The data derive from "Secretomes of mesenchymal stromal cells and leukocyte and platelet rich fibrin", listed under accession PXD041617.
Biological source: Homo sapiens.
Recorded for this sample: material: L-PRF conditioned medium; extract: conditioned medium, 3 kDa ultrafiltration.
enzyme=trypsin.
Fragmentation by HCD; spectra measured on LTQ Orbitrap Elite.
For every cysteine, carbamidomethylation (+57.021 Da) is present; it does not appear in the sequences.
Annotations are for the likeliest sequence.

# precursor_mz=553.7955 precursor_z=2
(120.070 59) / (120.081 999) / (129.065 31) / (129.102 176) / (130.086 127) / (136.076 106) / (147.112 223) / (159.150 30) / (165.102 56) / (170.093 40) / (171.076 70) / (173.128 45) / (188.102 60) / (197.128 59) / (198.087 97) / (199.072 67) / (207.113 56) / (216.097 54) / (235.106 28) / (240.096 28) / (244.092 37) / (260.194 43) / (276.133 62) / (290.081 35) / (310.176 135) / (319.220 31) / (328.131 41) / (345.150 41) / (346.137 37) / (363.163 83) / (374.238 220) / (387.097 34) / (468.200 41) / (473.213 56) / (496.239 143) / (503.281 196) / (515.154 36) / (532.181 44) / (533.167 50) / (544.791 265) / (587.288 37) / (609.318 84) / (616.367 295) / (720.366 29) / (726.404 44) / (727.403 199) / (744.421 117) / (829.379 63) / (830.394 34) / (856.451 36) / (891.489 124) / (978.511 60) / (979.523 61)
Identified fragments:
imm(F) 120.081
y1-H2O 129.102
y1-NH3 130.086
y1 147.112
a2 188.102
b2-H2O 198.087
b2-NH3 199.072
SF-CO internal 207.113
b2 216.097
SF internal 235.106
EGG internal 244.092
y2 260.194
FQ internal 276.133
b3-H2O 345.150
b3-NH3 346.137
b3 363.163
y4 374.238
b4-H2O 473.213
y5 503.281
p-H2O++ 544.791
b5-NH3 587.288
y6 616.367
y7-H2O 726.404
y7-NH3 727.403
y7 744.421
b8-H2O 829.379
y8 891.489
y9 978.511
y9 M+1 979.523
Possible peptides:
1. QSFQLEGGLK - near certain, 99%
Modifications: none
Precursor error: -0.3 ppm
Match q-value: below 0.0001
Precursor neutral mass: 1105.576 Da
Cleavage: one end was not made by the enzyme
Order not fixed by the main ion series: none